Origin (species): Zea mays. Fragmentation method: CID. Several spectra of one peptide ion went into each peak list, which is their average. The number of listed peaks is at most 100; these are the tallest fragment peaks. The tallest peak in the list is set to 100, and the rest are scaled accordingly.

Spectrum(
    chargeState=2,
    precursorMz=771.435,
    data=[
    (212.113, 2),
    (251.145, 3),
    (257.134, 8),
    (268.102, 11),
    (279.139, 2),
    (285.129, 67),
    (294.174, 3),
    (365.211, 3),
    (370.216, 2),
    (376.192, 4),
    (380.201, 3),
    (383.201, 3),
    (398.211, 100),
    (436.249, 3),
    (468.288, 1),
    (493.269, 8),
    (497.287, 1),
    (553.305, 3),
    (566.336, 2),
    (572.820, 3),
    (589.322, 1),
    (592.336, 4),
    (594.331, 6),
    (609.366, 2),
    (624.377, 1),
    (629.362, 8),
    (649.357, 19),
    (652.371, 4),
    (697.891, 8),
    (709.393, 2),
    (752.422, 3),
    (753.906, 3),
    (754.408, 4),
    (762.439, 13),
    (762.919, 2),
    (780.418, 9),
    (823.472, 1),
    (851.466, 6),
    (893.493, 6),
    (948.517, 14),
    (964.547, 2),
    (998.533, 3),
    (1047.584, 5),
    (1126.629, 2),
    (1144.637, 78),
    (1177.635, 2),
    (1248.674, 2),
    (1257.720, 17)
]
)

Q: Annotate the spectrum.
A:
y2 294.174
y3 365.211
y4 436.249
y5 493.269
y6 592.336
y7 649.357
y8 762.439
y9 948.517
y10 1047.584
y11 1144.637
y11(2+) 572.820
y12 1257.720
y12(2+) 629.362
y13(2+) 697.891
b2 285.129
b3 398.211
b5 594.331
b7 893.493
b11 1177.635
b11(2+) 589.322
b12 1248.674
b3-H2O 380.201
a2 257.134
a3 370.216
a5 566.336
HL internal 251.145
PVW internal 383.201
PVWLG internal 553.305
PVWLGV internal 652.371

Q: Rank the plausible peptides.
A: FHLPVWLGVGAAFK - 99%

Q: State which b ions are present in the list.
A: b2, b3, b5, b7, b11 and b12.

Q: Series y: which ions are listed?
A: y2, y3, y4, y5, y6, y7, y8, y9, y10, y11, y12 and y13.